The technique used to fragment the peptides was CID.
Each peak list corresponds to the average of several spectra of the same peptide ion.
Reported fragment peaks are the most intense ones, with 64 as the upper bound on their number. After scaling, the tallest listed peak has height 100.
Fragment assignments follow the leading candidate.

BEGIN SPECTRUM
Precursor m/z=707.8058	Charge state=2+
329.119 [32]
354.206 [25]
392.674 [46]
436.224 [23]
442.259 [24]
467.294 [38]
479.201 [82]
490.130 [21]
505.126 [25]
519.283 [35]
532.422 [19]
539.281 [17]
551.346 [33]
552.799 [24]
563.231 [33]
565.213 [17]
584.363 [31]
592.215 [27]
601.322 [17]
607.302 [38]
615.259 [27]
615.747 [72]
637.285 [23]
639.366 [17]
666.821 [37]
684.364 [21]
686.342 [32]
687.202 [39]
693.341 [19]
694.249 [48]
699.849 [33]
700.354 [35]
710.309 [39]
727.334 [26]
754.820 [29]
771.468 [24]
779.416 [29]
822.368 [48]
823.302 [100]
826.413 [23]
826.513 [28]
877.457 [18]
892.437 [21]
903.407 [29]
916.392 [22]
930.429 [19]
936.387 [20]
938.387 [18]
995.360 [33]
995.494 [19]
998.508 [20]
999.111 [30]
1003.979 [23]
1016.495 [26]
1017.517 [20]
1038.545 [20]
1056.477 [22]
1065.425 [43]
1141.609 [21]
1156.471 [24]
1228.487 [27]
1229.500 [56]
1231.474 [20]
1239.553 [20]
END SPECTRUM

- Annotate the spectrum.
  565.21 (y5), 694.25 (y6), 823.30 (y7), 936.39 (y8), 1065.43 (y9), 1228.49 (y10), 479.20 (b4)

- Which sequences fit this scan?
  SVYELEEDN[Deamidated]GMK
Posterior probability: 0.99
Lower-ranked matches: none close

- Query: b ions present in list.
  b4.